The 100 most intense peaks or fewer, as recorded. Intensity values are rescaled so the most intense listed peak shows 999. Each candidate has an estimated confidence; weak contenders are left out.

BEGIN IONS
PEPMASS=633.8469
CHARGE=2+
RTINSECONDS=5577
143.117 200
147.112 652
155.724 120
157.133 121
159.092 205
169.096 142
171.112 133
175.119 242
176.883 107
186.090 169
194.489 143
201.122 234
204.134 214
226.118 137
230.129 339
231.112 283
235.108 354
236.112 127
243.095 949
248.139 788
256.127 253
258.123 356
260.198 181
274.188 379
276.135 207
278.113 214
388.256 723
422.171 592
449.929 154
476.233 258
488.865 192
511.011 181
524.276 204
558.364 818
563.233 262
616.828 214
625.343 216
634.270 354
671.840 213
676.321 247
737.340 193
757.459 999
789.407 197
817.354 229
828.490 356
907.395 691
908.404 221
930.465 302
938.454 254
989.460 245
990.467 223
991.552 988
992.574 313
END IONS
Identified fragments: 147.112 = y1, 260.198 = y2, 388.256 = y4, 558.364 = y6, 757.459 = y8, 828.490 = y9, 991.552 = y10, 276.135 = b2, 258.123 = b2-H2O, 422.171 = b3-NH3, 248.139 = a2, 625.343 = parent-NH3++, 143.117 = internal GI-CO, 171.112 = internal GI, 186.090 = internal QG, 235.108 = internal YA, 236.112 = internal YA isotope
Shortlist:
1) QFYAAQGIGALK, near certain, 99%
PTMs: none
Chemical formula: C59H91N15O16
Mass error: +1.9 ppm
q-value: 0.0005
Precursor neutral mass: 1265.679 Da
Residues the ladder does not order: Q1-F2, A5-Q6, G7-I8, G9-A10

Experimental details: Whole cell extracts or sucrose-gradient fractions digested with LysC/trypsin (iST PreOmics kit); nano-LC C18 with DMSO/formic acid gradients; data-dependent positive mode on Q Exactive (HCD) or LTQ Orbitrap Velos (CID); MaxQuant label-free quantification. Conditions of this sample: organism: Bdellovibrio bacteriovorus; material: cells; extract: whole cell extract; method: Q Exactive, HCD, 120 min gradient. Digestion protease: trypsin. The spectra were recorded with HCD fragmentation.